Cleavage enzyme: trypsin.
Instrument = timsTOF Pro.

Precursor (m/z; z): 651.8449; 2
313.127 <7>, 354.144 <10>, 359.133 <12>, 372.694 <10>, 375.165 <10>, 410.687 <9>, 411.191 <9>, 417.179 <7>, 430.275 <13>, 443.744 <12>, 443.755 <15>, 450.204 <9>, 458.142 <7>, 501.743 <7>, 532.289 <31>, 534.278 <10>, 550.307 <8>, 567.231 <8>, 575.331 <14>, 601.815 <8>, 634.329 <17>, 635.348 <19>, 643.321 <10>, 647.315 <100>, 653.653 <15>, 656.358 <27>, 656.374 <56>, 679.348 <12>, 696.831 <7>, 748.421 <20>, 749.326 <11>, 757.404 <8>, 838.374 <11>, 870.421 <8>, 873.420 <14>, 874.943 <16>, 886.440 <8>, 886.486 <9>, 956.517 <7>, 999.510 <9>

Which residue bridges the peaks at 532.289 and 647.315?
Observed 115.026, residue mass 115.027, matched to aspartate (D).

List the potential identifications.
FRLDDPEALAR 99%

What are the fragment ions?
b6++ 372.694, y4 430.275, b4 532.289, precursor-NH3++ 643.321, b5 647.315, y6 656.374, b7 873.420, y8 886.440, y9 999.510

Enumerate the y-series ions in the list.
y4, y6, y8 and y9.

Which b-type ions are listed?
b4, b5, b6 and b7.

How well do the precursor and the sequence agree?
Expected m/z 651.8437; deviation +1.9 ppm.